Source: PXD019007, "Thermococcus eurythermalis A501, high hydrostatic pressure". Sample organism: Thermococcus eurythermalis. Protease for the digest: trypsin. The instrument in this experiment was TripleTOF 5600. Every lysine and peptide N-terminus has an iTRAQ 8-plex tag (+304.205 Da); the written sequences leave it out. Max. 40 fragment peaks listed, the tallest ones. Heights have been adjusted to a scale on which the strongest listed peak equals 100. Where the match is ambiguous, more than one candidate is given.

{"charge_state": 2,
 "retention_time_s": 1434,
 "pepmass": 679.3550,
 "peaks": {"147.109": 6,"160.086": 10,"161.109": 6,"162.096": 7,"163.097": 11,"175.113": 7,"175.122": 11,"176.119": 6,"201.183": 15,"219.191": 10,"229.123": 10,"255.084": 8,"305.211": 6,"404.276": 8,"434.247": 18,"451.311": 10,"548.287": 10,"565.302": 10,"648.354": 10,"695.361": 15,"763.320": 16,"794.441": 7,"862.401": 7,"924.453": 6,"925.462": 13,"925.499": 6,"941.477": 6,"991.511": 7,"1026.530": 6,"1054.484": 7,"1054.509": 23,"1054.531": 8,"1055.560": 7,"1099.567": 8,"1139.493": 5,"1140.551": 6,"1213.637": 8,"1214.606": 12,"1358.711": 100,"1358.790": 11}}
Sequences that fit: {"EMVEFATAR": "90%"}
Modifications: only the fixed ones; Formula: C52[13C]7H96N15[15N]O18S; Theoretical neutral mass: 1356.7014 Da; Precursor mass error: -4.4 ppm; Bond coverage: 3 of 8; Protein: Ribonucleoside-triphosphate reductase (TEU_00855, A0A097QR96); Location: 433-441; Taxon: Thermococcus eurythermalis; Order not fixed by the main ion series: V3-A8
Matched peaks:
ion	m/z
y1	175.12
y8	924.45
b1	434.25
b2	565.30
y5-NH3	548.29
tag ion	305.21